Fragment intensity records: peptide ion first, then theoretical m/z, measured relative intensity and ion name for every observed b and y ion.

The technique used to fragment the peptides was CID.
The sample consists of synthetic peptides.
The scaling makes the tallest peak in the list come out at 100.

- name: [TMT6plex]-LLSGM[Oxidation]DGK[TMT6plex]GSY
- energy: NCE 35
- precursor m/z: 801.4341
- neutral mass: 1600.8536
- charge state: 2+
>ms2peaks
[343.254, 20](b1) [456.338, 20](b2) [543.370, 10](b3) [638.870, 10](b8++) [710.897, 20](b10++)
[740.414, 100](y5) [862.454, 60](b6) [1146.530, 10](y9) [1259.614, 10](y10)

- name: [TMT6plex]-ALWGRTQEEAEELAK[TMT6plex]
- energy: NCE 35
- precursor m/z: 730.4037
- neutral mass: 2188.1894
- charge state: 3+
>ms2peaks
[301.207, 12](b1) [376.276, 28](y1) [407.250, 5](b5++) [414.291, 13](b2) [447.313, 42](y2)
[457.774, 2](b6++) [521.803, 5](b7++) [560.397, 39](y3) [586.325, 17](b8++) [600.371, 11](b3)
[638.335, 1](y9++) [650.846, 53](b9++) [657.392, 6](b4) [686.365, 24](b10++) [688.859, 3](y10++)
[689.440, 33](y4) [750.886, 53](b11++) [766.910, 1](y11++) [795.420, 16](y12++) [813.493, 2](b5)
[815.407, 95](b12++) [818.482, 15](y5) [871.949, 50](b13++) [888.460, 32](y13++) [889.519, 37](y6)
[907.468, 30](b14++) [914.541, 2](b6) [945.002, 37](y14++) [1018.562, 100](y7) [1042.599, 2](b7)
[1147.604, 4](y8) [1171.642, 2](b8) [1275.663, 1](y9) [1300.685, 3](b9) [1371.722, 2](b10)
[1376.711, 3](y10) [1500.764, 2](b11) [1629.807, 2](b12) [1742.891, 1](b13) [1813.928, 1](b14)

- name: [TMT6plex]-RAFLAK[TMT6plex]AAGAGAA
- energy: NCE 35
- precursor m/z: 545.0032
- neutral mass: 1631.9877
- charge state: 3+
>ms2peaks
[229.158, 2](b2++) [359.234, 1](b4++) [386.271, 2](b1) [394.753, 1](b5++) [417.209, 1](y6)
[458.774, 1](y9++) [488.246, 2](y7) [515.316, 100](y10++) [573.382, 7](b6++) [608.900, 9](b7++)
[644.419, 14](b8++) [672.929, 20](b9++) [708.448, 24](b10++) [717.461, 1](b4) [736.959, 51](b11++)
[772.477, 11](b12++)

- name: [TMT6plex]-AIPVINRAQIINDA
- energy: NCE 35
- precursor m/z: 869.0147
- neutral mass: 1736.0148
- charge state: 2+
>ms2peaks
[301.207, 17](b1) [414.291, 27](b2) [497.324, 3](b7++) [545.293, 1](y5) [564.312, 1](y10++)
[596.872, 5](b9++) [610.413, 6](b4) [613.846, 1](y11++) [653.414, 14](b10++) [662.373, 3](y12++)
[673.352, 1](y6) [709.956, 19](b11++) [718.915, 5](y13++) [723.497, 10](b5) [744.389, 3](y7)
[766.977, 22](b12++) [824.491, 100](b13++) [837.540, 38](b6) [900.490, 2](y8) [993.641, 2](b7)
[1014.533, 5](y9) [1064.678, 3](b8) [1127.617, 4](y10) [1192.736, 3](b9) [1226.685, 4](y11)
[1305.820, 4](b10) [1323.738, 64](y12) [1418.905, 2](b11) [1436.822, 6](y13)

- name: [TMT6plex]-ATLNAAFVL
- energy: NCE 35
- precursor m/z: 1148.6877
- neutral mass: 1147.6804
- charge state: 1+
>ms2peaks
[402.255, 3](b2) [515.339, 6](b3) [629.382, 16](b4) [700.419, 24](b5) [771.456, 45](b6)
[918.525, 80](b7) [1017.593, 100](b8)

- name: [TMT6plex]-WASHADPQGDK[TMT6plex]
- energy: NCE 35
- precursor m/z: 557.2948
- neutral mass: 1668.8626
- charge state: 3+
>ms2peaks
[338.695, 3](y4++) [356.192, 21](b4++) [376.276, 17](y1) [387.221, 68](y5++) [391.711, 12](b5++)
[416.250, 2](b1) [444.735, 7](y6++) [449.224, 100](b6++) [480.253, 2](y7++) [487.287, 4](b2)
[491.303, 8](y2) [497.751, 4](b7++) [561.780, 1](b8++) [574.319, 10](b3) [590.291, 4](b9++)
[647.804, 8](b10++) [676.383, 9](y4) [711.378, 10](b4) [773.435, 56](y5) [782.415, 9](b5)
[888.462, 7](y6) [897.442, 53](b6) [959.500, 2](y7)

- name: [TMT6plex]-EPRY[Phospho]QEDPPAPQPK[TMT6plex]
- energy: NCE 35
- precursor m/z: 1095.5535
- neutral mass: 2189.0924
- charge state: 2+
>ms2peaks
[473.328, 7](y2) [698.440, 8](y4) [769.477, 3](y5) [866.530, 1](y6) [867.924, 3](y12++)
[916.451, 4](y13++) [963.582, 100](y7) [1078.609, 2](y8) [1112.498, 2](b6) [1227.524, 89](b7)
[1492.667, 2](b10) [1717.778, 1](b12)

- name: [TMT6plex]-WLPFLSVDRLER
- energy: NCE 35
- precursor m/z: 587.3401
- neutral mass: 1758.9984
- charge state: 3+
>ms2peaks
[175.119, 16](y1) [287.177, 62](y4++) [304.162, 3](y2) [344.690, 5](y5++) [394.225, 2](y6++)
[416.250, 16](b1) [417.246, 12](y3) [437.741, 2](y7++) [494.283, 4](y8++) [529.334, 45](b2)
[567.817, 3](y9++) [573.347, 13](y4) [616.343, 16](y10++) [626.386, 1](b3) [672.387, 12](b9++)
[672.885, 32](y11++) [688.374, 2](y5) [728.929, 10](b10++) [773.455, 37](b4) [787.442, 2](y6)
[793.451, 100](b11++) [874.474, 2](y7) [886.539, 8](b5) [973.571, 4](b6) [1072.639, 1](b7)
[1187.666, 19](b8)

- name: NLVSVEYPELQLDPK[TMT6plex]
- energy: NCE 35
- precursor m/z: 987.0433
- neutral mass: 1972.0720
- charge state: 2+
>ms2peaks
[327.203, 3](b3) [376.276, 94](y1) [414.235, 2](b4) [473.328, 50](y2) [513.303, 1](b5)
[584.842, 5](y8++) [588.355, 13](y3) [642.346, 6](b6) [666.374, 5](y9++) [701.440, 13](y4)
[730.895, 2](y10++) [780.430, 3](y11++) [805.409, 17](b7) [823.946, 11](y12++) [829.498, 16](y5)
[873.480, 12](y13++) [902.462, 3](b8) [930.022, 9](y14++) [942.582, 27](y6) [1031.504, 1](b9)
[1071.625, 2](y7) [1144.589, 9](b10) [1168.677, 100](y8) [1272.647, 5](b11) [1331.741, 44](y9)
[1385.731, 11](b12) [1460.783, 21](y10) [1500.758, 34](b13) [1559.852, 4](y11) [1597.811, 3](b14)
[1646.884, 6](y12)

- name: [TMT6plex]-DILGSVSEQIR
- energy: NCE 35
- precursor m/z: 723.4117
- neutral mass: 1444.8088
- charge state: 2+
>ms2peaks
[288.203, 3](y2) [345.197, 93](b1) [416.262, 33](y3) [458.281, 62](b2) [545.304, 5](y4)
[571.365, 62](b3) [628.387, 24](b4) [632.336, 19](y5) [715.419, 26](b5) [731.405, 10](y6)
[814.487, 32](b6) [818.437, 18](y7) [875.458, 100](y8) [901.519, 21](b7) [988.542, 83](y9)
[1030.562, 35](b8) [1101.626, 57](y10) [1158.620, 31](b9) [1271.704, 20](b10)